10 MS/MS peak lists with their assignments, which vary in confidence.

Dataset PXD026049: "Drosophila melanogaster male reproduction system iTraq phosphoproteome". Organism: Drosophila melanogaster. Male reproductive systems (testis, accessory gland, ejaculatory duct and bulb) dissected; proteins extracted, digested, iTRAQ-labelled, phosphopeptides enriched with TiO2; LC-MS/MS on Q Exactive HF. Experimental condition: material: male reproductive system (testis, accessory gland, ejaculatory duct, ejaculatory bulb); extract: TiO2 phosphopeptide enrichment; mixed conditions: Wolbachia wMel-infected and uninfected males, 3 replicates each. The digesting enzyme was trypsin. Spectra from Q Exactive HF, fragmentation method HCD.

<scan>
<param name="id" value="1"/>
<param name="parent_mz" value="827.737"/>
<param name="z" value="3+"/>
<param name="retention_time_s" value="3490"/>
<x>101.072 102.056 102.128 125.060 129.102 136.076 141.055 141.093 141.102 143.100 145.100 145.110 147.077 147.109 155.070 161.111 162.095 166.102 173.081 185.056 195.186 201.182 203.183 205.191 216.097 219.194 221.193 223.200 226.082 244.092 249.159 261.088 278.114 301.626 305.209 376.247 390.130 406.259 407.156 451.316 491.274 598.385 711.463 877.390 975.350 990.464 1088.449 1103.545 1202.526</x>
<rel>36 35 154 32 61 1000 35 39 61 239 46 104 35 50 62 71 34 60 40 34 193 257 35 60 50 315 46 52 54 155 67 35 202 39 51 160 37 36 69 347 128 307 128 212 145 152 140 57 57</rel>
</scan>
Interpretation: (itraq8)-ADS(ph)DSDLLYNEYLFK(itraq8)
Estimated confidence: 55%
Also possible: (itraq8)-ADSDS(ph)DLLYNEYLFK(itraq8) [40%]
The fragments leave the site open.
Fragment matches for the first candidate:
m/z 451.316: y1 +K(itraq8)
m/z 598.385: y2 +F
m/z 711.463: y3 +L
m/z 376.247: b1 +(itraq8)-A
m/z 491.274: b2 +D
m/z 975.350: b6
m/z 1088.449: b7 +L
m/z 877.390: b6-H3PO4
m/z 990.464: b7-H3PO4
m/z 1103.545: b8-H3PO4
m/z 216.097: internal-NE-CO
m/z 226.082: internal-NE-H2O
m/z 244.092: internal-NE
m/z 278.114: internal-YN
m/z 407.156: internal-YNE
m/z 102.056: imm. E
m/z 136.076: imm. Y
m/z 305.209: whole tag

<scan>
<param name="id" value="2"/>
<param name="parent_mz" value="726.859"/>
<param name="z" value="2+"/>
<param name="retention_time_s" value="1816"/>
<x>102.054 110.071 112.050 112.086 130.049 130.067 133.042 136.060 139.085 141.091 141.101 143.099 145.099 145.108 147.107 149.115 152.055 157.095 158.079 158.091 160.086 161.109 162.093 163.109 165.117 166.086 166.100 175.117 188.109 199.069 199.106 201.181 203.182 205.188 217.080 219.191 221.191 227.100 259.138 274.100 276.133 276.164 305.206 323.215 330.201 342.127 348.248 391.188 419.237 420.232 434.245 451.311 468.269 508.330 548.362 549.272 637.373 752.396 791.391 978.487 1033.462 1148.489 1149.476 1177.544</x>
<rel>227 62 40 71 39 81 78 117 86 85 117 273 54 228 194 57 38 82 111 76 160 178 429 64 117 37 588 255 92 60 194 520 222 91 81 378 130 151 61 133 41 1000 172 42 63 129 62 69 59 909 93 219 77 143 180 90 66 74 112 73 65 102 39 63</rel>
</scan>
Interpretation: (itraq8)-DLEEVGDDTR
Estimated confidence: 90%
Also possible: -
Share of listed intensity explained: 29%; Bonds covered: 5 of 9
Fragment matches:
m/z 175.117: y1 +R
m/z 276.164: y2 +T
m/z 391.188: y3 +D
m/z 1033.462: y9
m/z 420.232: b1 +(itraq8)-D
m/z 791.391: b4 +LEE
m/z 1177.544: b8
m/z 158.091: y1-NH3
m/z 259.138: y2-NH3
m/z 102.054: imm. E
m/z 112.086: imm. R-NH3

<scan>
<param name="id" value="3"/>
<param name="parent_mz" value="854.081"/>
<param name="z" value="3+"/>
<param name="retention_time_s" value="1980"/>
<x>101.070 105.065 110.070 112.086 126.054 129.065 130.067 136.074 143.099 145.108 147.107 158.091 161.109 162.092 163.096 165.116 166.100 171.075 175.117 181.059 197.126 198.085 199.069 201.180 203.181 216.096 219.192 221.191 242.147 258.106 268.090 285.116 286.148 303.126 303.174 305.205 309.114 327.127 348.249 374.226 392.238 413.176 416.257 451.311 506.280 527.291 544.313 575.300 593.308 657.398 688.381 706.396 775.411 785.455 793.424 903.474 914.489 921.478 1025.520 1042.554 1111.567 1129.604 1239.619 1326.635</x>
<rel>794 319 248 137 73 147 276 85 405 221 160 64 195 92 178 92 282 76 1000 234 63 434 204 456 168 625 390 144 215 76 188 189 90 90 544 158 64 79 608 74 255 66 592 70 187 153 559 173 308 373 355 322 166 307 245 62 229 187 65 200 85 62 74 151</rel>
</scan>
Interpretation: (itraq8)-SNSLSQSQSQS(ph)QEQLQLQR
Estimated confidence: 75%
Also possible: (itraq8)-SNSLSQS(ph)QSQSQEQLQLQR [15%]; (itraq8)-SNSLSQSQS(ph)QSQEQLQLQR [5%]
The fragments leave the site open.
Fragment matches for the first candidate:
m/z 175.117: y1 +R
m/z 303.174: y2 +Q
m/z 416.257: y3 +L
m/z 544.313: y4 +Q
m/z 657.398: y5 +L
m/z 785.455: y6 +Q
m/z 914.489: y7 +E
m/z 1042.554: y8 +Q
m/z 392.238: b1 +(itraq8)-S
m/z 506.280: b2 +N
m/z 593.308: b3 +S
m/z 706.396: b4 +L
m/z 793.424: b5 +S
m/z 921.478: b6 +Q
m/z 158.091: y1-NH3
m/z 286.148: y2-NH3
m/z 527.291: y4-NH3
m/z 1025.520: y8-NH3
m/z 1111.567: y9-H3PO4
m/z 1239.619: y10-H3PO4
m/z 575.300: b3-H2O
m/z 688.381: b4-H2O
m/z 775.411: b5-H2O
m/z 903.474: b6-H2O
m/z 198.085: internal-SQ-H2O
m/z 216.096: internal-SQ
m/z 242.147: internal-QL
m/z 258.106: internal-QE
m/z 285.116: internal-SQS-H2O
m/z 303.126: internal-SQS
m/z 101.070: imm. Q
m/z 112.086: imm. R-NH3

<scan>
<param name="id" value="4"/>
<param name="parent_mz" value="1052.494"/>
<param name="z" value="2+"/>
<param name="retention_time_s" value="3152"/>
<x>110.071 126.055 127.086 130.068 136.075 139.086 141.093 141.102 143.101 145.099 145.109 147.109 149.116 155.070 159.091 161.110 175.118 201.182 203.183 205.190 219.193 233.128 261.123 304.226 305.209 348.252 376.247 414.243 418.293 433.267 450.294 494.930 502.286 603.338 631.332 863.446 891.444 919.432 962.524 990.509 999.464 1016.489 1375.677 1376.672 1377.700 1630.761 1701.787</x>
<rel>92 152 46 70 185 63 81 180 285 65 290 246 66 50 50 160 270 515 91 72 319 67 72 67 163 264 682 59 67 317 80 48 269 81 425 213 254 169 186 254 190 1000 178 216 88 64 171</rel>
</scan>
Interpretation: (itraq8)-AGS(ph)EPYVPPPSYWNR
Estimated confidence: 99%
Also possible: -
Share of listed intensity explained: 57%; Bonds covered: 6 of 14
Fragment matches:
m/z 175.118: y1 +R
m/z 919.432: y7
m/z 1016.489: y8 +P
m/z 1375.677: y11 +PYV
m/z 376.247: b1 +(itraq8)-A
m/z 433.267: b2 +G
m/z 999.464: y8-NH3
m/z 1630.761: y14-H3PO4
m/z 502.286: b3-H3PO4
m/z 631.332: b4-H3PO4
m/z 891.444: b6-H3PO4
m/z 990.509: b7-H3PO4
m/z 348.252: a1
m/z 233.128: internal-PY-CO
m/z 261.123: internal-PY
m/z 136.075: imm. Y
m/z 159.091: imm. W
m/z 305.209: whole tag
m/z 1376.672: y11 13C

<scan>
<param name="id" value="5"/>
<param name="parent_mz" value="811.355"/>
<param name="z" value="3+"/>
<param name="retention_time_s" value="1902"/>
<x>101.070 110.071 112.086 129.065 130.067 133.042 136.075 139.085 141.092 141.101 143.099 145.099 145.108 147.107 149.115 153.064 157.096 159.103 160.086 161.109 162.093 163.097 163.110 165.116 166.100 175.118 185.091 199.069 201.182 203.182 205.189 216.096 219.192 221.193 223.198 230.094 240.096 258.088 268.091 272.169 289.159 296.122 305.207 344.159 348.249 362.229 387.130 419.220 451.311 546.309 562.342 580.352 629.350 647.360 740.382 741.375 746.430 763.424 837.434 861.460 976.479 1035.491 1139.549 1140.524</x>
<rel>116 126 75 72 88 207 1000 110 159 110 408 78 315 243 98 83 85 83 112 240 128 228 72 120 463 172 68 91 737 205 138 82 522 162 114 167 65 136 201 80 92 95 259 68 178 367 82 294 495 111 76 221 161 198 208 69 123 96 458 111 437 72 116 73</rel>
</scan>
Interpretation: (itraq8)-GPSTVDDYC(cam)T(ph)DPC(cam)EK(itraq8)
Estimated confidence: 95%
Also possible: (itraq8)-GPSTVDDY(ph)C(cam)TDPC(cam)EK(itraq8) [5%]
The fragments leave the site open.
Share of listed intensity explained: 41%; Bonds covered: 11 of 14
Fragment matches for the first candidate:
m/z 451.311: y1 +K(itraq8)
m/z 580.352: y2 +E
m/z 740.382: y3 +C(cam)
m/z 837.434: y4 +P
m/z 419.220: y4++
m/z 362.229: b1 +(itraq8)-G
m/z 546.309: b3 +PS
m/z 647.360: b4 +T
m/z 746.430: b5 +V
m/z 861.460: b6 +D
m/z 976.479: b7 +D
m/z 1139.549: b8 +Y
m/z 562.342: y2-H2O
m/z 1035.491: y6-H3PO4
m/z 629.350: b4-H2O
m/z 387.130: internal-PC(cam)E
m/z 133.042: imm. C(cam)
m/z 136.075: imm. Y
m/z 305.207: whole tag

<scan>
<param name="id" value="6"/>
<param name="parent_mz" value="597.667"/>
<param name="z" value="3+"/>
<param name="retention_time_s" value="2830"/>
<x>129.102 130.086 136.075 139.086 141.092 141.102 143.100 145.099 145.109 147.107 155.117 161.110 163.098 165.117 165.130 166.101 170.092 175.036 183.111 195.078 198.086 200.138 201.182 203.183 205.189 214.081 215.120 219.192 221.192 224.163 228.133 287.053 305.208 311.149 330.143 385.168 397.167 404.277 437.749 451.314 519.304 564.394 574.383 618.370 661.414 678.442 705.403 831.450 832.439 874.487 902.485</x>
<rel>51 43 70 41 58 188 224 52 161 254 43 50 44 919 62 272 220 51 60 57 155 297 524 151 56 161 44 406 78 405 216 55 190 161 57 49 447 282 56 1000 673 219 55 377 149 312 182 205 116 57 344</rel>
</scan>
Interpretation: (itraq8)-VDVSGS(ph)AINIK(itraq8)
Estimated confidence: 98%
Also possible: -
Share of listed intensity explained: 38%; Bonds covered: 7 of 10
Fragment matches:
m/z 451.314: y1 +K(itraq8)
m/z 564.394: y2 +I
m/z 678.442: y3 +N
m/z 404.277: b1 +(itraq8)-V
m/z 519.304: b2 +D
m/z 618.370: b3 +V
m/z 705.403: b4 +S
m/z 661.414: y3-NH3
m/z 831.450: b6-H3PO4
m/z 902.485: b7-H3PO4
m/z 305.208: whole tag

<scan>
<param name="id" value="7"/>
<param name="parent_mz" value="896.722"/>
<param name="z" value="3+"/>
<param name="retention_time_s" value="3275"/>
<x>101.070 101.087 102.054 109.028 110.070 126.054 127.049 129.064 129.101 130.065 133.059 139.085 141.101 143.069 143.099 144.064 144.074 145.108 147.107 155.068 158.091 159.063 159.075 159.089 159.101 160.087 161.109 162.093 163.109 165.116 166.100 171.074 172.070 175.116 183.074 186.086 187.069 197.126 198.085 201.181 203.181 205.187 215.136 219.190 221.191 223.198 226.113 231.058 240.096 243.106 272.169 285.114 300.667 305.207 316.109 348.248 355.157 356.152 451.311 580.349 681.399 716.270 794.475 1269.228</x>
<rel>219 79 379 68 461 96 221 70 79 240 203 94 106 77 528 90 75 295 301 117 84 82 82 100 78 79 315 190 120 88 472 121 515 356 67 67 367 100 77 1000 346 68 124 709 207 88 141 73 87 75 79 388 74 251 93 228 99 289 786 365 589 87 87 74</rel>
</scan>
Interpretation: (ac)-AGNANS(ph)DDEFHDAIGEEITEK(itraq8)
Estimated confidence: 90%
Also possible: -
Share of listed intensity explained: 27%; Bonds covered: 7 of 20
Fragment matches:
m/z 451.311: y1 +K(itraq8)
m/z 580.349: y2 +E
m/z 681.399: y3 +T
m/z 794.475: y4 +I
m/z 171.074: b2 +(ac)-AG
m/z 285.114: b3 +N
m/z 356.152: b4 +A
m/z 102.054: imm. E
m/z 110.070: imm. H
m/z 305.207: whole tag

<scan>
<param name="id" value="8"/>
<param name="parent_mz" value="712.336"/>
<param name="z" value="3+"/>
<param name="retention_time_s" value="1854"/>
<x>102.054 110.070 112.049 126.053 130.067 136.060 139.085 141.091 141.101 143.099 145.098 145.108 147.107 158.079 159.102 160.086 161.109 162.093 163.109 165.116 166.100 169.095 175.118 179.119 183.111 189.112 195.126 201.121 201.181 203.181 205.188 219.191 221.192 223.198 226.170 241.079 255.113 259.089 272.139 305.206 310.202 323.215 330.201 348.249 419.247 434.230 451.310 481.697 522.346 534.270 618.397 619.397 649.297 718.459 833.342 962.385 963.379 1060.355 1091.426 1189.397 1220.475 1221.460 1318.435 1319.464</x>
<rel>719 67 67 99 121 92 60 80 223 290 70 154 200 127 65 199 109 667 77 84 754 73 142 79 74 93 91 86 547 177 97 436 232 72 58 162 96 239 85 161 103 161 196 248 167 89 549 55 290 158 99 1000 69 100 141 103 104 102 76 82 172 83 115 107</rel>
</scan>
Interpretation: (itraq8)-NDDS(ph)DEEEVVPAK(itraq8)
Estimated confidence: 99%
Also possible: -
Share of listed intensity explained: 34%; Bonds covered: 10 of 12
Fragment matches:
m/z 451.310: y1 +K(itraq8)
m/z 522.346: y2 +A
m/z 619.397: y3 +P
m/z 310.202: y3++
m/z 718.459: y4 +V
m/z 419.247: b1 +(itraq8)-N
m/z 534.270: b2 +D
m/z 649.297: b3 +D
m/z 1060.355: b6 +S(ph)DE
m/z 1189.397: b7 +E
m/z 1318.435: b8 +E
m/z 833.342: b5-H3PO4
m/z 962.385: b6-H3PO4
m/z 1091.426: b7-H3PO4
m/z 102.054: imm. E
m/z 305.206: whole tag

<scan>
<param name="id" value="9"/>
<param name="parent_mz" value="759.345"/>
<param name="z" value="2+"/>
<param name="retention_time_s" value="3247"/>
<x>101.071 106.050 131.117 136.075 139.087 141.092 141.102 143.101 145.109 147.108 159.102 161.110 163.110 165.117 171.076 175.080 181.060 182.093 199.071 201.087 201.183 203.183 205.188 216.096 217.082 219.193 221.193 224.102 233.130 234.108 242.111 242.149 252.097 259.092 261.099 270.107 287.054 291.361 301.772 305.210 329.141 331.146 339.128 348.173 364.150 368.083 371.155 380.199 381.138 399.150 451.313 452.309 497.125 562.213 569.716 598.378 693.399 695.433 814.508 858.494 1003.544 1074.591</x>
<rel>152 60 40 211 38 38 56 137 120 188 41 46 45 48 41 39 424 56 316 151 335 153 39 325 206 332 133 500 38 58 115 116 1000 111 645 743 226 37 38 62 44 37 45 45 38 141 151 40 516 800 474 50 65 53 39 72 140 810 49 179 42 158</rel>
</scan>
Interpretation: (ac)-SS(ph)AEYYPFK(itraq8)
Estimated confidence: 80%
Also possible: (ac)-S(ph)SAEYYPFK(itraq8) [20%]
The fragments leave the site open.
Fragment matches for the first candidate:
m/z 451.313: y1 +K(itraq8)
m/z 598.378: y2 +F
m/z 695.433: y3 +P
m/z 858.494: y4 +Y
m/z 368.083: b3 +(ac)-SS(ph)A
m/z 497.125: b4 +E
m/z 199.071: b2-H3PO4
m/z 270.107: b3-H3PO4
m/z 399.150: b4-H3PO4
m/z 562.213: b5-H3PO4
m/z 364.150: internal-AEY
m/z 136.075: imm. Y
m/z 305.210: whole tag

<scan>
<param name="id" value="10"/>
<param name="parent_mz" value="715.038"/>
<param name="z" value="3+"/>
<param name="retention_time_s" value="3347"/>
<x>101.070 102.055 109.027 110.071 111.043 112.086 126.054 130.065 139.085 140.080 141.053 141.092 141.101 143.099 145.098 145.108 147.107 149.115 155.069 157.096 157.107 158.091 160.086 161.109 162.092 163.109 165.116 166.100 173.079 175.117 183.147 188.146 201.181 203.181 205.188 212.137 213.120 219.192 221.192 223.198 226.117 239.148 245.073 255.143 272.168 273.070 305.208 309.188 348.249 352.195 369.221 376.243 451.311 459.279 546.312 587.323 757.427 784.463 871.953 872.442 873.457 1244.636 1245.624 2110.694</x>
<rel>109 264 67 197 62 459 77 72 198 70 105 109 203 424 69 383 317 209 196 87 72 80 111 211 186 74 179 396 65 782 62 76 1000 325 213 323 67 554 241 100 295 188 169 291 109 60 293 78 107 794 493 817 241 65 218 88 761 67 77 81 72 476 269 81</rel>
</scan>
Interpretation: (itraq8)-ATS(ph)VRPQFDGLAFPPR
Estimated confidence: 75%
Also possible: (itraq8)-AT(ph)SVRPQFDGLAFPPR [20%]
The fragments leave the site open.
Fragment matches for the first candidate:
m/z 175.117: y1 +R
m/z 272.168: y2 +P
m/z 369.221: y3 +P
m/z 587.323: y5 +AF
m/z 757.427: y7 +GL
m/z 1244.636: y11
m/z 376.243: b1 +(itraq8)-A
m/z 157.107: y1-H2O
m/z 158.091: y1-NH3
m/z 255.143: y2-NH3
m/z 352.195: y3-NH3
m/z 459.279: b2-H2O
m/z 546.312: b3-H3PO4
m/z 348.249: a1
m/z 101.070: imm. Q
m/z 112.086: imm. R-NH3
m/z 305.208: whole tag